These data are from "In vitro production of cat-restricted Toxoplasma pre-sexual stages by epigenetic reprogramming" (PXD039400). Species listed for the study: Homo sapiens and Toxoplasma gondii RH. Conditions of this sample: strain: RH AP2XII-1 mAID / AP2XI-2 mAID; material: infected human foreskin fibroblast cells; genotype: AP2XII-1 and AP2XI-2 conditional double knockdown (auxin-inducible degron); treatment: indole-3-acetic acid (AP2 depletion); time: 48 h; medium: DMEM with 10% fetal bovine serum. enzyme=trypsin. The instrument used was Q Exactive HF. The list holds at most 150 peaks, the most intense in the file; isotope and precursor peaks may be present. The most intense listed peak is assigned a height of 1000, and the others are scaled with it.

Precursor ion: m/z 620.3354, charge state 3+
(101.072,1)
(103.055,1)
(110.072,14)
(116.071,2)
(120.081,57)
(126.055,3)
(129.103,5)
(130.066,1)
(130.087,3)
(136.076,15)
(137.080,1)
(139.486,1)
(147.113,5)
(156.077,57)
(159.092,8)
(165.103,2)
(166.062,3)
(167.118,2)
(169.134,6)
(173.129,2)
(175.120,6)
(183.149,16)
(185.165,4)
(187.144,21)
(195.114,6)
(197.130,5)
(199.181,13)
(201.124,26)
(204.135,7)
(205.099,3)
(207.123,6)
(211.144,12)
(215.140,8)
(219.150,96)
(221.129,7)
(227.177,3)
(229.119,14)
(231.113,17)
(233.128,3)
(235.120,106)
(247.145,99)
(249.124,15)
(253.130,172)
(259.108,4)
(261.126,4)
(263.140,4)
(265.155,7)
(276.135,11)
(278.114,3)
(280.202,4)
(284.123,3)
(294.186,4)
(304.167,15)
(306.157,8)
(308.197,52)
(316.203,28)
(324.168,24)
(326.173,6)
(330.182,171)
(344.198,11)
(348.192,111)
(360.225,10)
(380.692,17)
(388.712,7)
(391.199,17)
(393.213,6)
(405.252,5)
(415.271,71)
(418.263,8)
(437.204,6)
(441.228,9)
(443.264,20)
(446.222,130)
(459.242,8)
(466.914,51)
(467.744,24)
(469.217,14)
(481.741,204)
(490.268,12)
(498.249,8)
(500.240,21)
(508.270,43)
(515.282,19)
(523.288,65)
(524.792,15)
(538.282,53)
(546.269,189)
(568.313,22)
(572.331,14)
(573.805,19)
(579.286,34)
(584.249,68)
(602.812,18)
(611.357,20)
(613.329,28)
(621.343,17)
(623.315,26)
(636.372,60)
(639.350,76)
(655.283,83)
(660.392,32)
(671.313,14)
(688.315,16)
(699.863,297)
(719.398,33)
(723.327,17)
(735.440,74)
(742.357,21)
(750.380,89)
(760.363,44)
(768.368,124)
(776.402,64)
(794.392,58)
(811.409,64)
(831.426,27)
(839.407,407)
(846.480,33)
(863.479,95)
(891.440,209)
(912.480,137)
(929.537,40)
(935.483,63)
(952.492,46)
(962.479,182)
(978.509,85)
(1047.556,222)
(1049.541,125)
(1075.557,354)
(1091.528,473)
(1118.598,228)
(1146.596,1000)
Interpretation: VFTLPPLPYAHDALAPH - very strong
Modified residues: none
Theoretical neutral mass: 1857.9778 Da
Matched intensity: 31%
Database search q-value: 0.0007
Source protein: Superoxide dismutase (BN1205_101410, A0A0F7V5R2)
Protein's organism: Toxoplasma gondii
Observed mass: 1857.984 Da
Assigned peaks:
1091.528,y10
699.863,y13(2+)
546.269,y10(2+)
253.130,y2
330.182,b3-18
348.192,b3
235.120,y2-18
247.145,b2
219.150,a2
655.283,int PYAHDA
639.350,int PPLPYA
584.249,int PYAHD
156.077,y1
120.081,Imm-F
308.197,int LPP
623.315,y6
324.168,y3
568.313,int PPLPY
742.357,y7-18
443.264,b4-18
602.812,y11(2+)
380.692,y7(2+)
136.076,Imm-Y
469.217,int PYAH
110.072,Imm-H
306.157,y3-18
405.252,int PPLP
137.080,Imm-Y M+1